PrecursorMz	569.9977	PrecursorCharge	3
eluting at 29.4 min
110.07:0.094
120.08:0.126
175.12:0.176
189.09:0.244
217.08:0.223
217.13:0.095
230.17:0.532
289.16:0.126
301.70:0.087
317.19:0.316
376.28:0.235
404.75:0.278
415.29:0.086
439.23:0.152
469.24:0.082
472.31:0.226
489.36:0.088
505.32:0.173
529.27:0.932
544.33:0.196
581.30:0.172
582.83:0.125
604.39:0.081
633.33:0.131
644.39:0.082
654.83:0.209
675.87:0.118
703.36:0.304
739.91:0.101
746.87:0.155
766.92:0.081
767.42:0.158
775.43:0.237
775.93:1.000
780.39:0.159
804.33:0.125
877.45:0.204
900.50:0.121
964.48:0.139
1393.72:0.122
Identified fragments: {"376.28": "y1 +K(+229.16)", "505.32": "y2 +E", "404.75": "y4++ +FR", "582.83": "y7++ +LNE", "415.29": "b2 +GK(+229.16)", "544.33": "b3 +E", "900.50": "b6 +LNE", "644.39": "y3-NH3", "120.08": "imm F", "230.17": "whole tag"}
Suggested sequence: GK(+229.16)ELNEFREK(+229.16) [secure]
PTMs: a TMT 6/10/11-plex tag on K2 and a TMT 6/10/11-plex tag on K10
Chemical formula: C70[13C]8H128N18[15N]2O22
Calculated mass: 1706.9721 Da
Error: -0.5 ppm
Share of listed intensity explained: 24%
Backbone bonds with an ion: 5 of 9
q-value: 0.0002
Protein: Prefoldin subunit 2 (PFDN2, Q9UHV9)
Protein positions: 112-121

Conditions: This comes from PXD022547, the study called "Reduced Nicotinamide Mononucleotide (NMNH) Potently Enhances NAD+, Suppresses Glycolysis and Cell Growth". Derived from Homo sapiens. Recorded for this sample: material: cultured cells. The peptides result from digestion with trypsin. These are HCD spectra acquired on Orbitrap Fusion Lumos.